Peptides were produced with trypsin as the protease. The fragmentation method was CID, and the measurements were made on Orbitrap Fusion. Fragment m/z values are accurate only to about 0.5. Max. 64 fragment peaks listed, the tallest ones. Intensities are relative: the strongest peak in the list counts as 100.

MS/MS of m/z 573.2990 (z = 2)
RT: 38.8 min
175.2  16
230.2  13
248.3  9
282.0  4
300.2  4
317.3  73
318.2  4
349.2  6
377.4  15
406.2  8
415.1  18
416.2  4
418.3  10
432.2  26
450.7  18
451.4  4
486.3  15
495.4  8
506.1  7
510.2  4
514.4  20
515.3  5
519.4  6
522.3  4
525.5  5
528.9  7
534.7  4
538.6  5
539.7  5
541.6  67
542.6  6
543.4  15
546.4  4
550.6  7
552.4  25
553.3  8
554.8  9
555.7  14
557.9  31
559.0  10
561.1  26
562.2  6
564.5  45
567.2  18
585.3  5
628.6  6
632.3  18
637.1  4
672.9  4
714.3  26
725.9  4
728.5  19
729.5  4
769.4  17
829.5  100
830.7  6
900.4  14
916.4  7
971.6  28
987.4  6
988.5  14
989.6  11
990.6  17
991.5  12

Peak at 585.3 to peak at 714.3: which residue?
They sit 129.0 apart, and that matches glutamate (E) (residue mass 129.0).

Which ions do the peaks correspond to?
175.2 y1+, 300.2 y3-NH3+, 317.3 y3+, 349.2 a1+, 377.4 b1+, 432.2 y4+, 486.3 a2+, 514.4 b2+, 515.3 b2+ M+1, 543.4 y5-H2O+, 561.1 y5+, 562.2 y5+ M+1, 564.5 p-H2O++, 567.2 b3-H2O+, 585.3 b3+, 632.3 y6+, 714.3 b4+, 769.4 y7+, 829.5 b5+, 830.7 b5+ M+1, 900.4 b6+, 971.6 b7+

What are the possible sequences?
[+229.1629]-FHAEDAAR
Reliability: firm, 99%
Other possibilities: none close